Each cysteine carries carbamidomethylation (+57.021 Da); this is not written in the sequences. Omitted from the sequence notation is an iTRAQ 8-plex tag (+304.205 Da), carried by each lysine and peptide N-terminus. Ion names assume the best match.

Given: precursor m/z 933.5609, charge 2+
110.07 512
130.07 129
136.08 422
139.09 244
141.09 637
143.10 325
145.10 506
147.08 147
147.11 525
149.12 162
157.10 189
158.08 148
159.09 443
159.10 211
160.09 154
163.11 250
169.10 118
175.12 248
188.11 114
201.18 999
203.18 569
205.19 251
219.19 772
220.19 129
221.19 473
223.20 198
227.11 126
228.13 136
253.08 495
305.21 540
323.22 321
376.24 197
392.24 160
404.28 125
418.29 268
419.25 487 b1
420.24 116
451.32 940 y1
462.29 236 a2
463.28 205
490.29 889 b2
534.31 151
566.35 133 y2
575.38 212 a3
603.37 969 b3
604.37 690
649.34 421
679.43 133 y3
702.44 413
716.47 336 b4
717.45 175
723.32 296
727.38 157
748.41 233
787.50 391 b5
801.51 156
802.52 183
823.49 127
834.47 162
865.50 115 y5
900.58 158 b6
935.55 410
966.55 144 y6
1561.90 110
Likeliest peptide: NAILAITGELDK
Posterior probability: 99%
Lower-ranked matches: -
Chemical formula: C69[13C]14H144N20[15N]2O25 | Calculated monoisotopic mass: 1865.1083 Da | Precursor mass error: -0.6 ppm | Intensity explained: 25% | Cleavages seen: 10 of 11 | Measured neutral mass: 1865.107 Da | Stretches of unproven order: G8-E9

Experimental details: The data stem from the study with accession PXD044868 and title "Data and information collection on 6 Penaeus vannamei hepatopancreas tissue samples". organism=Penaeus vannamei. Conditions of this sample: material: hepatopancreas; treatment: white spot syndrome virus infection; time: 12 h post infection. Digestion enzyme: trypsin. Tandem mass spectra were obtained on Q Exactive HF.